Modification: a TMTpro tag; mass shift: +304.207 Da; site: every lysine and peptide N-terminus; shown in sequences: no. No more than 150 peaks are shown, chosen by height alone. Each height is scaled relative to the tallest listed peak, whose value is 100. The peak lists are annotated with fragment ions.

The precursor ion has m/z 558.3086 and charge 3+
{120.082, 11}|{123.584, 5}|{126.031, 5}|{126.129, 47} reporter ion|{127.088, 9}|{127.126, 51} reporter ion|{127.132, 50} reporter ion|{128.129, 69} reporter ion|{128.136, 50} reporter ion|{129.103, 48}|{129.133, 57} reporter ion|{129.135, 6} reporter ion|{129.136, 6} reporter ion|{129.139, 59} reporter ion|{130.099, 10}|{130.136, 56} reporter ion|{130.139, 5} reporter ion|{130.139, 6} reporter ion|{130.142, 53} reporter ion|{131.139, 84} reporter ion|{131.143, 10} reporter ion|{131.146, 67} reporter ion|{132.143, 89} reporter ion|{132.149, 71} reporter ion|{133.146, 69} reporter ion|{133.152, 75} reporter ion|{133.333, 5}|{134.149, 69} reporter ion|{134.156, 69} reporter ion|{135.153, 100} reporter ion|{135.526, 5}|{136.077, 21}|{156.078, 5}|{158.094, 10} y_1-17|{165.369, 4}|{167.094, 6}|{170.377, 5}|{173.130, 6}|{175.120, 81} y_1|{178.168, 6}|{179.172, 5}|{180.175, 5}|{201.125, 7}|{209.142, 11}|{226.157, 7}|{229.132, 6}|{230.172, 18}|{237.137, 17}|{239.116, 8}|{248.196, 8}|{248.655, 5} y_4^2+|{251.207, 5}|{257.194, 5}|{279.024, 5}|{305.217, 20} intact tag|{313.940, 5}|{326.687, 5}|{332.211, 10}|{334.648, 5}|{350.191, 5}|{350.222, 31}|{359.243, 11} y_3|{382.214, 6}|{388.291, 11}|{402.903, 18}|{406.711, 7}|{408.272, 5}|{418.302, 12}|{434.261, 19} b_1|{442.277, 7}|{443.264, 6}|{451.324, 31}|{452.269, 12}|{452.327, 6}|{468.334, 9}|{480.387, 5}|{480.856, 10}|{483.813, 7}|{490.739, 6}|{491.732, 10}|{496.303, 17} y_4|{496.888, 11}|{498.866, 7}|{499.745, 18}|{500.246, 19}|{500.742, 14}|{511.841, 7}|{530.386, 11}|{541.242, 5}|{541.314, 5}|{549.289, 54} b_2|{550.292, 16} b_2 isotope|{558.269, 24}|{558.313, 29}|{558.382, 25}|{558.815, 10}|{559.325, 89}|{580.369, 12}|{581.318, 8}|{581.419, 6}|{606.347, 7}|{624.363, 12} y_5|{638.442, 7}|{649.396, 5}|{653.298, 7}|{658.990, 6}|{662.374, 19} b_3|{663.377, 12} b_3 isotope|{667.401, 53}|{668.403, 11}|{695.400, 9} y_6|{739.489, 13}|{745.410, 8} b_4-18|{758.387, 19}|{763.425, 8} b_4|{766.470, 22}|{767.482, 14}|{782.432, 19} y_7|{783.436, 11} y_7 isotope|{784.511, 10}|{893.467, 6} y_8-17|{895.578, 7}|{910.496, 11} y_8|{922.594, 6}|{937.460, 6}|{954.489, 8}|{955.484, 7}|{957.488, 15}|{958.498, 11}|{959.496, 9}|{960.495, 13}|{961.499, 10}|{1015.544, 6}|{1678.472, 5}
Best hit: EDITQSAQHALR (very strong)
Modifications: only the fixed ones
Chemical formula: C64[13C]7H118N20[15N]2O24
Calculated mass: 1671.8865 Da
Bond coverage: 10 of 11
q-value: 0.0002
Protein: Interleukin enhancer-binding factor 3 (Ilf3, Q9Z1X4)
Location: 312-323
Observed mass: 1671.904 Da
Residues the ladder does not order: A10-L11

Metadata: Organism: Mus musculus. Experimental condition: run type: fraction series; material: neocortex; fraction: basic pH fraction 42. Enzymatic digestion was performed using trypsin. Instrument: Orbitrap Exploris 480, HCD.